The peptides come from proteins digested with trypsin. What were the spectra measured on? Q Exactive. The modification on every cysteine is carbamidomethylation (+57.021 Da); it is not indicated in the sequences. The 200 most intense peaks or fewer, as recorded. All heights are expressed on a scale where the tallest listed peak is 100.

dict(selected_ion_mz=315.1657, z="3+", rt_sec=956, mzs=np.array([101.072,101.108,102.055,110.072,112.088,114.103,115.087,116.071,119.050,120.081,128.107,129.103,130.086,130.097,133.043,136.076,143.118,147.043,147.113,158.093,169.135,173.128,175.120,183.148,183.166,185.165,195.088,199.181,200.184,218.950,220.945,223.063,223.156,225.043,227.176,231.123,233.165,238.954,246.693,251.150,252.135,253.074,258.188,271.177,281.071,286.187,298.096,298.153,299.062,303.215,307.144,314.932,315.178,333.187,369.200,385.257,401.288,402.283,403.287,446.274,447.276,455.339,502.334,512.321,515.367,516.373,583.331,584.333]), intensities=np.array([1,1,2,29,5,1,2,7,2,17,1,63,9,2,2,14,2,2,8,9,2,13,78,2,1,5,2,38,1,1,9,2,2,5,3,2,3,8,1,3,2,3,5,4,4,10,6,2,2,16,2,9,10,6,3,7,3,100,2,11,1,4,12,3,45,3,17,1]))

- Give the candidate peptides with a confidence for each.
  TVCHLASR
Reliability: good, 95%

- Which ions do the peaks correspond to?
  175.120: y1; 110.072: imm H; 583.331: y5; 173.128: a2; 446.274: y4; 315.178: y3-H2O; 158.093: y1-NH3; 333.187: y3; 112.088: imm R-NH3; 133.043: imm C(cam); 584.333: y5 13C; 447.276: y4 13C

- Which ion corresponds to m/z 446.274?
  m/z 446.274: y4, the last 4 residues (LASR), charge 1+.

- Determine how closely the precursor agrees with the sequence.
  With a calculated m/z of 315.1641, the error comes to +5.0 ppm.